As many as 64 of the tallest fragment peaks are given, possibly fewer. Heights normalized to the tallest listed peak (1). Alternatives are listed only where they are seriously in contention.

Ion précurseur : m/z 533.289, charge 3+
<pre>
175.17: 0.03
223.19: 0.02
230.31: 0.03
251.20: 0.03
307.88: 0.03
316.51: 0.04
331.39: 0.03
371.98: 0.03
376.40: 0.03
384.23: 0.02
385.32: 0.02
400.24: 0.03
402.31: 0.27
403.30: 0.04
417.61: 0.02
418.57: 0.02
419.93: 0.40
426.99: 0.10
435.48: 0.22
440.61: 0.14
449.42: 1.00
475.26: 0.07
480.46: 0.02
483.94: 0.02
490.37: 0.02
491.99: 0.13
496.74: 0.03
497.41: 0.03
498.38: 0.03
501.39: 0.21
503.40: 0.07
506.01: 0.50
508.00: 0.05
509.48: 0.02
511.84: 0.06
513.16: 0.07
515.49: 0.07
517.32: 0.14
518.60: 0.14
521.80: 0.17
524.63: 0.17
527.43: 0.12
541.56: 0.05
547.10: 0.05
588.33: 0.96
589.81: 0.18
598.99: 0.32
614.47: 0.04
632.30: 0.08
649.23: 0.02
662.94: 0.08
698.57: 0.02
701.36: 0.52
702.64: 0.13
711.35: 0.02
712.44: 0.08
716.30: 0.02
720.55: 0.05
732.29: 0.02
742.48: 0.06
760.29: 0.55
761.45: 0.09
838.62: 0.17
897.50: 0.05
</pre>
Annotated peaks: y1 = 175.17, b1 = 331.39, y3 or b2 = 402.31, y7(2+) = 419.93, b6(2+) = 449.42, a3 = 503.40, b7(2+) = 506.01, y4 = 517.32, parent-H2O(3+) = 527.43, b8(2+) = 541.56, y5 = 588.33, b9-H2O(2+) or y10-H2O(2+) = 589.81, y10(2+) or b9(2+) = 598.99, b4 = 632.30, b10(2+) = 662.94, y6 = 701.36, b11(2+) = 712.44, b5-H2O = 742.48, b5 = 760.29, b5 isotope = 761.45, y7 = 838.62, b6 = 897.50
Rank 1: (+229.16)-TAETQHIADQVR (firm, 99%)
Modified residues: a TMT 6/10/11-plex tag on the N-terminus
Molecular formula: C64[13C]4H113N20[15N]O23
Calculated monoisotopic mass: 1596.8423 Da
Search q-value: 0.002
Neutral mass: 1596.845 Da
Termini: one end was not made by the enzyme

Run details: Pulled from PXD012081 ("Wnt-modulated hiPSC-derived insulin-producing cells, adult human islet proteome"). The biological source of the sample is Homo sapiens. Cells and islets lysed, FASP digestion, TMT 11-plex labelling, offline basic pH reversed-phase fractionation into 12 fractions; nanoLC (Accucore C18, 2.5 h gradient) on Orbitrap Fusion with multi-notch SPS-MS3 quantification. Conditions of this sample: run type: fraction series; material: hiPSC-derived pancreatic endocrine cells and adult pancreatic islets (mixed in TMT pool); extract: basic pH reversed-phase peptide fraction. Digestion enzyme: trypsin. MS instrument: Orbitrap Fusion | fragmentation: CID. Low-resolution MS/MS; allow 0.5 m/z on fragment masses.